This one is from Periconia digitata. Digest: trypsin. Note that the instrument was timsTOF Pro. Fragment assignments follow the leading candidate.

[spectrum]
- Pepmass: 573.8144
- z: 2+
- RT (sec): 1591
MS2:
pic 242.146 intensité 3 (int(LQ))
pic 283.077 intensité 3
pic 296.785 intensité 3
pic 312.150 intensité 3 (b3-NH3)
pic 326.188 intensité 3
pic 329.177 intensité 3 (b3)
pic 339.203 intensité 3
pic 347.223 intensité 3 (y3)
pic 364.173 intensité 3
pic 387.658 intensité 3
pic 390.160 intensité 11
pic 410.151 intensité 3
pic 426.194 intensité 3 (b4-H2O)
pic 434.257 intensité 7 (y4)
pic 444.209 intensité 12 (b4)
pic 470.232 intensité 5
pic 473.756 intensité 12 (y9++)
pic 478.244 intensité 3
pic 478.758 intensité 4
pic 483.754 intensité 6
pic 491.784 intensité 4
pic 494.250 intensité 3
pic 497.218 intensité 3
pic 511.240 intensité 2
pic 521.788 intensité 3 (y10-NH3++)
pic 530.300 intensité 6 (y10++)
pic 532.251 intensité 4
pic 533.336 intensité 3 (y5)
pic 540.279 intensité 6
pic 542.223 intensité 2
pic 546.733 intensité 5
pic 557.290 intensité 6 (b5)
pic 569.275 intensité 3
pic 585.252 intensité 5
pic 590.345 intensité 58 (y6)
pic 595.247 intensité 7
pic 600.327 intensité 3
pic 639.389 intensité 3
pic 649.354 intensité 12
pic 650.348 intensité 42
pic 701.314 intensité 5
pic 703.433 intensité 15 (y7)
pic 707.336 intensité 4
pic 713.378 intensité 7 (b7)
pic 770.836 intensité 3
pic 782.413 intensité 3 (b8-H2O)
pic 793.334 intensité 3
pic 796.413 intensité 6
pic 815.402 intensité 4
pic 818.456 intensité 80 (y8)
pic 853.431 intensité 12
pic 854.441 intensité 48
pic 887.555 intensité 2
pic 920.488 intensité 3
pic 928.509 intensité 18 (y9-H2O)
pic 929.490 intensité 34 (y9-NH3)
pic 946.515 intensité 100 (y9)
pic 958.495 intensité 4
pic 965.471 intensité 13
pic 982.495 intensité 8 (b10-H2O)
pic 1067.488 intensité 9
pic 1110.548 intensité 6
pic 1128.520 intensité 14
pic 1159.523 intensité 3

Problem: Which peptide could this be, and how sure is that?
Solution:
#1 SLQDIGVSSLK (prob. 99%)

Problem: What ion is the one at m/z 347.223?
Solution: Identity of m/z 347.223: y3 - the last 3 residues (SLK), charge 1+.

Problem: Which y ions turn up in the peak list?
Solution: y3, y4, y5, y6, y7, y8, y9 and y10.

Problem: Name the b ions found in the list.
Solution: b3, b4, b5 and b7.

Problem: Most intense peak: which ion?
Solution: That's y9 at m/z 946.515, in other words the last 9 residues (QDIGVSSLK), charge 1+.